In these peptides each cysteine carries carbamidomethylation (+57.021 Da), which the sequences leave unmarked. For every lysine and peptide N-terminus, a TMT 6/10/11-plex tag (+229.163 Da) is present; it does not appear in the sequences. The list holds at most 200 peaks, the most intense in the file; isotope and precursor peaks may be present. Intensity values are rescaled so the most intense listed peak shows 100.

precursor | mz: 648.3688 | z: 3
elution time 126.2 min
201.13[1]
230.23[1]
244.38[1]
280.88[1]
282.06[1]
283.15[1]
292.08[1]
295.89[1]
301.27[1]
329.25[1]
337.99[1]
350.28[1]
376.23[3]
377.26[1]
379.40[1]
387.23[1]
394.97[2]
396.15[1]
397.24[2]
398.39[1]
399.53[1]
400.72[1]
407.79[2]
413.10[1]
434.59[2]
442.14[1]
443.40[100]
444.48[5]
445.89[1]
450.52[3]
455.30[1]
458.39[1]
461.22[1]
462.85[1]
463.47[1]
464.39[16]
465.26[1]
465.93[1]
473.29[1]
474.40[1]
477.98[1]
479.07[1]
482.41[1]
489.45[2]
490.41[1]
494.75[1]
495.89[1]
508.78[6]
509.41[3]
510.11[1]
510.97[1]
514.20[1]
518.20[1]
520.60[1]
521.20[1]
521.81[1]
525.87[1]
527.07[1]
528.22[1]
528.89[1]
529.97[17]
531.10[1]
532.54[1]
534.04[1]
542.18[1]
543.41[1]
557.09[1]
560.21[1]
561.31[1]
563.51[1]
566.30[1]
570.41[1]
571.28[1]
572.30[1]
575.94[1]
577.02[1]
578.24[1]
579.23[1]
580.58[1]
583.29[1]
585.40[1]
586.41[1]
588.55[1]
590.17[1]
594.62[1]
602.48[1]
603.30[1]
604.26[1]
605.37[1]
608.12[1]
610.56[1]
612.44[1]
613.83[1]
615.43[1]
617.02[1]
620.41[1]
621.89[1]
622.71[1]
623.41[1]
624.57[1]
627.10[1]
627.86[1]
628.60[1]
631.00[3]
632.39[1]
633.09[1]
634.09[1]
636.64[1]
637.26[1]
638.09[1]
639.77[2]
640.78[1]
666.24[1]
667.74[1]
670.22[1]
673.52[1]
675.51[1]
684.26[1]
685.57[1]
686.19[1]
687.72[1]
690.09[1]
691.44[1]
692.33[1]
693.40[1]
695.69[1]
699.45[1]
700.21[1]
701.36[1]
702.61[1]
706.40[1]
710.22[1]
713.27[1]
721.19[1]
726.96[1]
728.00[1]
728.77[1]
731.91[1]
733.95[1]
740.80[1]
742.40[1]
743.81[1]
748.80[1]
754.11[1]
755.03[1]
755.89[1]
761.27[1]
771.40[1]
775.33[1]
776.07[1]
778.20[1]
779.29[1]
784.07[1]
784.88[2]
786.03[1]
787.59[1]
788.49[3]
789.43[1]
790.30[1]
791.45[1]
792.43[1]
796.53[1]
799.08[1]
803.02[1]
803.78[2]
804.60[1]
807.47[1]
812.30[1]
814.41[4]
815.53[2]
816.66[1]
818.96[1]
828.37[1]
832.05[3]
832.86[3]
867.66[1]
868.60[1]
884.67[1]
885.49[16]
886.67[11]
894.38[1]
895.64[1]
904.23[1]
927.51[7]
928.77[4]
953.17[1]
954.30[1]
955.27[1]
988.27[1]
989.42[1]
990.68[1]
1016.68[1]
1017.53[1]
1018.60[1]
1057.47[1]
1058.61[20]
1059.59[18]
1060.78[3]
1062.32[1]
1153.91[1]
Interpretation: VEIQDIMPPSDIK
Probability correct: 0.99
Competing matches: n/a
Formula: C81[13C]8H149N17[15N]2O26S
Theoretical neutral mass: 1942.0851 Da
Error: -0.3 ppm
Neutral mass: 1942.085 Da
Identified fragments: 376.23 is y1+, 377.26 is y1+ 13C, 443.40 is y6++, 464.39 is b6++, 489.45 is y2+, 490.41 is y2+ 13C, 508.78 is y7++, 529.97 is b7++, 788.49 is y5+, 789.43 is y5+ 13C, 814.41 is b5+, 815.53 is b5+ 13C, 885.49 is y6+, 886.67 is y6+ 13C, 927.51 is b6+, 1058.61 is b7+

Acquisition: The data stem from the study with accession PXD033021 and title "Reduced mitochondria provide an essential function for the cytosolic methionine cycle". The sample was sourced from Paratrimastix pyriformis. Conditions of this sample: material: cells; tmt channels: differential centrifugation subcellular fractions (LOPIT). The peptides come from proteins digested with trypsin. Spectra from Orbitrap Fusion, fragmentation method CID. Expect fragment mass errors of up to 0.5 m/z.